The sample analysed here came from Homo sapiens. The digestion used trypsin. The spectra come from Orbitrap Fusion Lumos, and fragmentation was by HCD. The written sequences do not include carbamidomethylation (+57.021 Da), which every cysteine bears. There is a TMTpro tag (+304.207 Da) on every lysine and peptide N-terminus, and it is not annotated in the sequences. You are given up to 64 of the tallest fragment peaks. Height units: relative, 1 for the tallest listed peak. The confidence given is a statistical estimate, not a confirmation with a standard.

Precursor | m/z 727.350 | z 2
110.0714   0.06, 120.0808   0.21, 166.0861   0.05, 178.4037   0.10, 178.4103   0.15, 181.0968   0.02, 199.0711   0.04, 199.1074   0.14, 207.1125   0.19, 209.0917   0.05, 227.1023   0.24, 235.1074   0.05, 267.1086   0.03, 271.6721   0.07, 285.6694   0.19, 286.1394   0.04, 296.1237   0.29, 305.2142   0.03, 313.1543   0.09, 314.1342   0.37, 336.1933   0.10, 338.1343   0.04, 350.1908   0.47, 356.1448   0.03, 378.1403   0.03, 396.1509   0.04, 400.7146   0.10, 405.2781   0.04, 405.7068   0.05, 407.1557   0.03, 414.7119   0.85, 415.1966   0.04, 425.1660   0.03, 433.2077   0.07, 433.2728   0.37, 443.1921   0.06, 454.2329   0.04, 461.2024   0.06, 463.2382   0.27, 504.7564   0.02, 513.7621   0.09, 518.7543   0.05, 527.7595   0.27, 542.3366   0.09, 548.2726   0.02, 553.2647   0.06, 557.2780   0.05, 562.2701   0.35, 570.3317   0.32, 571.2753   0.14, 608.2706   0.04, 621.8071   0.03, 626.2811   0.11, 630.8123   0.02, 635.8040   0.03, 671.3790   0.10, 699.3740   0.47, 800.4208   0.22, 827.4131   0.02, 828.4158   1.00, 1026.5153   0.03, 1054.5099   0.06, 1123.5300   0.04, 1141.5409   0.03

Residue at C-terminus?
F, phenylalanine.

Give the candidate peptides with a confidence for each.
#1 QHEEPESFF (almost certain, 99%)

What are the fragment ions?
- b4, 828.4158
- b4++, 414.7119
- b3, 699.3740
- b1, 433.2728
- internal PES, 314.1342
- b7-H2O++, 562.2701
- b2, 570.3317
- internal PES-H2O, 296.1237
- b5++, 463.2382
- b6++, 527.7595
- internal EP, 227.1023
- a4, 800.4208
- immonium F, 120.0808
- internal SF-CO, 207.1125
- internal EP-CO, 199.1074
- b7++, 571.2753
- y5, 626.2811
- a3, 671.3790
- y2, 313.1543
- a2, 542.3366
- immonium H, 110.0714
- b6, 1054.5099
- internal PESF, 461.2024
- b4-H2O++, 405.7068
- internal SF, 235.1074
- internal EP-H2O, 209.0917
- y1, 166.0861
- b6-H2O++, 518.7543
- internal HEE, 396.1509
- b7-H2O, 1123.5300
- b5-H2O++, 454.2329
- y5-H2O, 608.2706
- a1, 405.2781
- internal EEP-H2O, 338.1343
- internal HE, 267.1086
- internal EEP, 356.1448
- a6, 1026.5153
- b7, 1141.5409
- internal HEE-H2O, 378.1403
- tag ion, 305.2142
- b8-H2O++, 635.8040

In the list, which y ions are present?
y1, y2 and y5.